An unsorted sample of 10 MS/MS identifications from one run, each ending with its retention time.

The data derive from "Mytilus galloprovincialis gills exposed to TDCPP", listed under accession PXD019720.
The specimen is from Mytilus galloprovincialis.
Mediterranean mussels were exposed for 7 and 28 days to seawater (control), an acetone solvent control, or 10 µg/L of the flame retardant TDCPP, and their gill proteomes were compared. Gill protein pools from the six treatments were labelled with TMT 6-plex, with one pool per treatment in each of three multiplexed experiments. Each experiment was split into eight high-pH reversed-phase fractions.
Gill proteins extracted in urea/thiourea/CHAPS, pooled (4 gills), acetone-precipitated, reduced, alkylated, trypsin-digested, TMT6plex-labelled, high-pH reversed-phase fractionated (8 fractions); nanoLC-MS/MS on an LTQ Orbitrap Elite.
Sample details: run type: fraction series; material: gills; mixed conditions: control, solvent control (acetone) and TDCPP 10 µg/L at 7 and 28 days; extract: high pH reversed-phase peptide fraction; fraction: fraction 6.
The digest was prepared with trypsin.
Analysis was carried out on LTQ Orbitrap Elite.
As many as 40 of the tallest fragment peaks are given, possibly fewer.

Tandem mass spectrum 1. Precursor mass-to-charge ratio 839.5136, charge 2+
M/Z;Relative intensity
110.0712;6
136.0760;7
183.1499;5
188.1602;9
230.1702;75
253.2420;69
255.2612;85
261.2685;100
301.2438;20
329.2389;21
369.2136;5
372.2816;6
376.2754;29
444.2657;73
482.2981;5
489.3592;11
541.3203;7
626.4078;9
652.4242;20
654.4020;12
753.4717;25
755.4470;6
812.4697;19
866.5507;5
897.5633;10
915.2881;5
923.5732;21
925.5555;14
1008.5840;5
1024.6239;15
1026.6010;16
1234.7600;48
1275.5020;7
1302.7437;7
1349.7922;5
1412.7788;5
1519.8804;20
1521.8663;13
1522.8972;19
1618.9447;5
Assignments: 376.2754 [y1+ +K(+229.16)], 489.3592 [y2+ +I], 652.4242 [y3+ +Y], 753.4717 [y4+ +T], 866.5507 [y5+ +I], 923.5732 [y6+ +G], 1024.6239 [y7+ +T], 1234.7600 [y9+ +PL], 1349.7922 [y10+ +D], 329.2389 [b1+ +(+229.16)-V], 444.2657 [b2+ +D], 541.3203 [b3+ +P], 654.4020 [b4+ +L], 755.4470 [b5+ +T], 812.4697 [b6+ +G], 925.5555 [b7+ +I], 1026.6010 [b8+ +T], 1302.7437 [b10+ +YI], 1008.5840 [b8-H2O+], 301.2438 [a1+], 626.4078 [a4+], 897.5633 [a7+], 369.2136 [int(PLTG)], 482.2981 [int(PLTGI)], 136.0760 [Y immonium], 230.1702 [cleaved tag]
Peptide call: (+229.16)-VDPLTGITYIK(+229.16)
Match confidence: almost certain, 99%
Elution time: 165.6 minutes

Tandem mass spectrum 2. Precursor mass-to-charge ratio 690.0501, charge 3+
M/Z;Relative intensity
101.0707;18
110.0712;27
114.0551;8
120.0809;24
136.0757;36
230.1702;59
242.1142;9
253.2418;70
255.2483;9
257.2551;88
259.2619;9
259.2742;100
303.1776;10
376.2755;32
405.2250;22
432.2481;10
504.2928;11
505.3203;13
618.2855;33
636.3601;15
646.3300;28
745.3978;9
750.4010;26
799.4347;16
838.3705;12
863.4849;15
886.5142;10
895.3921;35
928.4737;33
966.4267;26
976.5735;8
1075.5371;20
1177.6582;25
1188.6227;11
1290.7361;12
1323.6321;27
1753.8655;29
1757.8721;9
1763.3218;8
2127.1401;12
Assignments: 376.2755 [y1+ +K(+229.16)], 505.3203 [y2+ +E], 636.3601 [y3+ +M], 750.4010 [y4+ +N], 863.4849 [y5+ +I], 976.5735 [y6+ +L], 432.2481 [b2+ +(+229.16)-AM], 799.4347 [b5-NH3+], 928.4737 [b6-NH3+], 1075.5371 [b7-NH3+], 1188.6227 [b8-NH3+], 120.0809 [F immonium], 230.1702 [cleaved tag]
Peptide call: (+229.16)-AMLRDEFLINMEK(+229.16)
Match confidence: almost certain, 99%
Elution time: 152.0 minutes

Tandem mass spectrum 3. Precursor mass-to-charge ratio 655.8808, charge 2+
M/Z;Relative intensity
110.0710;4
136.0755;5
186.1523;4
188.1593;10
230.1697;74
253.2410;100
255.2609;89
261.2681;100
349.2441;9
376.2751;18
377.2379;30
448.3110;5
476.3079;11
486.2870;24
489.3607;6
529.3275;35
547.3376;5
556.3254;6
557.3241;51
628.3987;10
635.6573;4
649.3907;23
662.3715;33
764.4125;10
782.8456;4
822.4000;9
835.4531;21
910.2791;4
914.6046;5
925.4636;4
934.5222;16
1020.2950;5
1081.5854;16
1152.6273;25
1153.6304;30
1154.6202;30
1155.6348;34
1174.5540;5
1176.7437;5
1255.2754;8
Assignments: 376.2751 [y1+ +K(+229.16)], 489.3607 [y2+ +I], 649.3907 [y3+ +C(+57.02)], 764.4125 [y4+ +D], 835.4531 [y5+ +A], 934.5222 [y6+ +V], 377.2379 [b1+ +(+229.16)-F], 476.3079 [b2+ +V], 547.3376 [b3+ +A], 662.3715 [b4+ +D], 822.4000 [b5+ +C(+57.02)], 529.3275 [b3-H2O+], 349.2441 [a1+], 448.3110 [a2+], 230.1697 [cleaved tag]
Peptide call: (+229.16)-FVADC(+57.02)IK(+229.16)
Match confidence: almost certain, 99%
Elution time: 113.0 minutes

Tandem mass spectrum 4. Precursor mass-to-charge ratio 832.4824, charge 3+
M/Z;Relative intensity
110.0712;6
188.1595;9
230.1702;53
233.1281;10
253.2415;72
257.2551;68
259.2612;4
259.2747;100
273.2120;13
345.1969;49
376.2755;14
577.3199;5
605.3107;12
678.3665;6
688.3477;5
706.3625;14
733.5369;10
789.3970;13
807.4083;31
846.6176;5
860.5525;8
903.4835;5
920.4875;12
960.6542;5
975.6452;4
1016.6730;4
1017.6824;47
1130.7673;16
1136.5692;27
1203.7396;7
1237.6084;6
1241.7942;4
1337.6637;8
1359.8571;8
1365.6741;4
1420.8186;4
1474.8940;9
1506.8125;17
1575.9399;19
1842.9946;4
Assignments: 376.2755 [y1+ +K(+229.16)], 733.5369 [y2+ +K(+229.16)], 846.6176 [y3+ +L], 960.6542 [y4+ +N], 1017.6824 [y5+ +G], 1130.7673 [y6+ +I], 1359.8571 [y8+ +TQ], 1474.8940 [y9+ +D], 1575.9399 [y10+ +T], 345.1969 [b1+ +(+229.16)-D], 605.3107 [b3+ +PY], 706.3625 [b4+ +T], 807.4083 [b5+ +T], 920.4875 [b6+ +L], 1136.5692 [b8+ +TD], 1237.6084 [b9+ +T], 1365.6741 [b10+ +Q], 1241.7942 [y7-NH3+], 688.3477 [b4-H2O+], 789.3970 [b5-H2O+], 577.3199 [a3+], 678.3665 [a4+], 230.1702 [cleaved tag]
Peptide call: (+229.16)-DPYTTLTDTQIGNLK(+229.16)K(+229.16)
Match confidence: almost certain, 99%
Elution time: 139.8 minutes

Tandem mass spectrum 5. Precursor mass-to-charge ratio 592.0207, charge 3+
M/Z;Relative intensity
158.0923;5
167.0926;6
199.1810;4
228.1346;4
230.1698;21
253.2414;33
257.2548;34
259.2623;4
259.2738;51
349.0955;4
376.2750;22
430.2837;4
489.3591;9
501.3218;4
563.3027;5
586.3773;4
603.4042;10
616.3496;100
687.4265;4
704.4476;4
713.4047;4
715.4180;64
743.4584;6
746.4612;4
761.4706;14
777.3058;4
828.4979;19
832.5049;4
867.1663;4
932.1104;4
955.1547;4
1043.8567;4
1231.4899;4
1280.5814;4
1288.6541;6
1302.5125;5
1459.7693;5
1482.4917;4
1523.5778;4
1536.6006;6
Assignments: 376.2750 [y1+ +K(+229.16)], 489.3591 [y2+ +L], 603.4042 [y3+ +N], 704.4476 [y4+ +T], 761.4706 [y5+ +G], 832.5049 [y6+ +A], 430.2837 [b2+ +(+229.16)-VT], 501.3218 [b3+ +A], 616.3496 [b4+ +D], 715.4180 [b5+ +V], 828.4979 [b6+ +I], 586.3773 [y3-NH3+], 687.4265 [y4-NH3+], 743.4584 [y5-H2O+], 228.1346 [int(IN)], 230.1698 [cleaved tag]
Peptide call: (+229.16)-VTADVINAGTNLK(+229.16)
Match confidence: almost certain, 99%
Elution time: 132.5 minutes

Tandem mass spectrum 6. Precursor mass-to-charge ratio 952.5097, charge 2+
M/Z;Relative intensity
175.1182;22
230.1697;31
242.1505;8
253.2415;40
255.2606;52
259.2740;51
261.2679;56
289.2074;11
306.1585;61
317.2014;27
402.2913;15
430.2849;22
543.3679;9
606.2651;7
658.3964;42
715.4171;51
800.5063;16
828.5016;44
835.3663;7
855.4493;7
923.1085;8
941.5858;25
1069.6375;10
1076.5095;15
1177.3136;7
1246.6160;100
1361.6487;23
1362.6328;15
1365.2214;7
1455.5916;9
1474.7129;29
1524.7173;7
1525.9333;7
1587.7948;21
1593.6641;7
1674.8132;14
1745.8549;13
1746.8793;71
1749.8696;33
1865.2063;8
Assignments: 175.1182 [y1+ +R], 306.1585 [y2+ +M], 606.2651 [y5+ +AND], 835.3663 [y7+ +QT], 1076.5095 [y9+ +LQ], 1246.6160 [y11+ +GI], 1361.6487 [y12+ +D], 1474.7129 [y13+ +I], 1587.7948 [y14+ +L], 317.2014 [b1+ +(+229.16)-S], 430.2849 [b2+ +L], 543.3679 [b3+ +I], 658.3964 [b4+ +D], 715.4171 [b5+ +G], 828.5016 [b6+ +I], 941.5858 [b7+ +L], 1069.6375 [b8+ +Q], 289.2074 [a1+], 402.2913 [a2+], 800.5063 [a6+], 242.1505 [int(LQ)], 230.1697 [cleaved tag]
Peptide call: (+229.16)-SLIDGILQQTANDMR
Match confidence: almost certain, 99%
Elution time: 197.0 minutes

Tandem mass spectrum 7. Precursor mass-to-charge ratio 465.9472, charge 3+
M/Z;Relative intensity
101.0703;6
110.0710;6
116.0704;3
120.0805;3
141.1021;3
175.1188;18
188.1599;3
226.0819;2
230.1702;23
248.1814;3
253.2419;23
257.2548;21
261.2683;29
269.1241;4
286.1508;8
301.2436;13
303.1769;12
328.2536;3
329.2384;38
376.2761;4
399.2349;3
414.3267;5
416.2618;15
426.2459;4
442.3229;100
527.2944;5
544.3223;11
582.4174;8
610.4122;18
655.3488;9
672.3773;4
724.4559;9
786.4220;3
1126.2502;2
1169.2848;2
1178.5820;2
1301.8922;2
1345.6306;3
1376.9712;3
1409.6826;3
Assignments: 175.1188 [y1+ +R], 303.1769 [y2+ +Q], 416.2618 [y3+ +I], 544.3223 [y4+ +Q], 672.3773 [y5+ +Q], 786.4220 [y6+ +N], 329.2384 [b1+ +(+229.16)-V], 442.3229 [b2+ +L], 610.4122 [b4+ +PA], 724.4559 [b5+ +N], 286.1508 [y2-NH3+], 399.2349 [y3-NH3+], 527.2944 [y4-NH3+], 655.3488 [y5-NH3+], 301.2436 [a1+], 414.3267 [a2+], 582.4174 [a4+], 101.0703 [Q immonium], 230.1702 [cleaved tag]
Peptide call: (+229.16)-VLPANQQIQR
Match confidence: almost certain, 99%
Elution time: 77.6 minutes

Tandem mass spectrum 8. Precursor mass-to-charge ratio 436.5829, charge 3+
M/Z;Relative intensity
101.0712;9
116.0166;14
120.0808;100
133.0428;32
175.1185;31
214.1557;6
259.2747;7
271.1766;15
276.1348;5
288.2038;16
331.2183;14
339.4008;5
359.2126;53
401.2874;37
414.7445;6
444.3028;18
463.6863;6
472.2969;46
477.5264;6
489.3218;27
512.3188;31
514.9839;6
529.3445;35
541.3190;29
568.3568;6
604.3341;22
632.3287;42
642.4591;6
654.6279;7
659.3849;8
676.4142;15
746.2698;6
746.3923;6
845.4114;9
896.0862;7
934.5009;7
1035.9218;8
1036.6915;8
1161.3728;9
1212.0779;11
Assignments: 175.1185 [y1+ +R], 288.2038 [y2+ +L], 401.2874 [y3+ +I], 529.3445 [y4+ +Q], 676.4142 [y5+ +F], 359.2126 [b1+ +(+229.16)-E], 472.2969 [b2+ +L], 632.3287 [b3+ +C(+57.02)], 271.1766 [y2-NH3+], 512.3188 [y4-NH3+], 659.3849 [y5-NH3+], 331.2183 [a1+], 444.3028 [a2+], 604.3341 [a3+], 276.1348 [int(FQ)], 101.0712 [Q immonium], 120.0808 [F immonium], 133.0428 [C(cam) immonium]
Peptide call: (+229.16)-ELC(+57.02)FQILR
Match confidence: almost certain, 99%
Elution time: 147.9 minutes

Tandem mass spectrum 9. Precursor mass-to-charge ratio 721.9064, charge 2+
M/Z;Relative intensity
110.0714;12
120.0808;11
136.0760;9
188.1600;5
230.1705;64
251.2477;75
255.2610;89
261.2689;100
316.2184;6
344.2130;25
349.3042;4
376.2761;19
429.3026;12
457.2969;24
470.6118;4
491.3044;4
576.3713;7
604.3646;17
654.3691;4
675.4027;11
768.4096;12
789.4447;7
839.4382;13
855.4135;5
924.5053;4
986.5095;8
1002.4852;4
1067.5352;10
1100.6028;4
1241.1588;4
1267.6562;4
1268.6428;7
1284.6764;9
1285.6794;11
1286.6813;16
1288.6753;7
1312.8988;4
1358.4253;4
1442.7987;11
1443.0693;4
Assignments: 376.2761 [y1+ +K(+229.16)], 491.3044 [y2+ +D], 654.3691 [y3+ +Y], 768.4096 [y4+ +N], 839.4382 [y5+ +A], 986.5095 [y6+ +F], 344.2130 [b1+ +(+229.16)-N], 457.2969 [b2+ +L], 604.3646 [b3+ +F], 675.4027 [b4+ +A], 789.4447 [b5+ +N], 1067.5352 [b7+ +YD], 316.2184 [a1+], 429.3026 [a2+], 576.3713 [a3+], 1442.7987 [parent+], 120.0808 [F immonium], 136.0760 [Y immonium], 230.1705 [cleaved tag]
Peptide call: (+229.16)-NLFANYDK(+229.16)
Match confidence: almost certain, 99%
Elution time: 121.6 minutes

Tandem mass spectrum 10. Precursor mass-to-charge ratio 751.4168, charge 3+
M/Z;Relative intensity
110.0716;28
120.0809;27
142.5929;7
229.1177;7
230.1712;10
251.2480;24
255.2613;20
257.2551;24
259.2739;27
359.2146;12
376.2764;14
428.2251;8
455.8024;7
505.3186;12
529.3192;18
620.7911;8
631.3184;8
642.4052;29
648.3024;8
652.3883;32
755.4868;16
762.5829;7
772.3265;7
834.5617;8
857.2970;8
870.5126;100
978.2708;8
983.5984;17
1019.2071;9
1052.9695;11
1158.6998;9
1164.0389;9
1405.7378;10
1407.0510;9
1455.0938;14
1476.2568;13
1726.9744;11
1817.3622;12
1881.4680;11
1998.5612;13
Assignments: 376.2764 [y1+ +K(+229.16)], 505.3186 [y2+ +E], 652.3883 [y3+ +F], 359.2146 [b1+ +(+229.16)-E], 529.3192 [b3+ +IG], 642.4052 [b4+ +I], 755.4868 [b5+ +L], 870.5126 [b6+ +D], 983.5984 [b7+ +I], 229.1177 [int(LD)], 110.0716 [H immonium], 120.0809 [F immonium], 230.1712 [cleaved tag]
Peptide call: (+229.16)-EIGILDIFGFEHFEK(+229.16)
Match confidence: almost certain, 99%
Elution time: 216.7 minutes